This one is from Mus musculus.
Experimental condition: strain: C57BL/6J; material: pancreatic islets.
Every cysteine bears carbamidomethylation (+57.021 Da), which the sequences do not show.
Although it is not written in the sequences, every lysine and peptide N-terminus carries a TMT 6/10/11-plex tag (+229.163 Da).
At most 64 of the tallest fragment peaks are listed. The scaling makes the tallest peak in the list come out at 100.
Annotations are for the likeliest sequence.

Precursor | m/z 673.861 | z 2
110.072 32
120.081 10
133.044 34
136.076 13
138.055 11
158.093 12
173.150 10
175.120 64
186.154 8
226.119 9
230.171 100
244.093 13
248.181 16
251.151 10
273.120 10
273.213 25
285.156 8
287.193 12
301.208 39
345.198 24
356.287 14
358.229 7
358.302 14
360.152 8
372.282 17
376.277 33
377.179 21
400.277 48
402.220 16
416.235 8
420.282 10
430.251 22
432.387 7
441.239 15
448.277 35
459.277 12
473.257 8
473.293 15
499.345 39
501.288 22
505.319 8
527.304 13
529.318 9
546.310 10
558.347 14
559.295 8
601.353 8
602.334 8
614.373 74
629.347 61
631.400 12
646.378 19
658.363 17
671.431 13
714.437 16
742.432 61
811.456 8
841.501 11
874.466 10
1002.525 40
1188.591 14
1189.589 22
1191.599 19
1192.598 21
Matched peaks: 175.120 [y1+ +R], 377.179 [y3+ +SN(deam)], 473.257 [y8++], 1002.525 [y9+ +G], 345.198 [b1+ +D], 402.220 [b2+ +G], 501.288 [b3+ +V], 629.347 [b4+ +Q], 742.432 [b5+ +L], 841.501 [b6+ +V], 158.093 [y1-NH3+], 273.120 [y2-NH3+], 360.152 [y3-NH3+], 473.293 [a3+], 601.353 [a4+], 714.437 [a5+], 285.156 [internal GVQ], 230.171 [cleaved tag]
Shortlist: {"DGVQLVESN(deam)R": 0.99}
Modified residues: deamidation on N9
Intensity explained: 38%
From protein: Fibroblast growth factor receptor 1 (Fgfr1, P16092)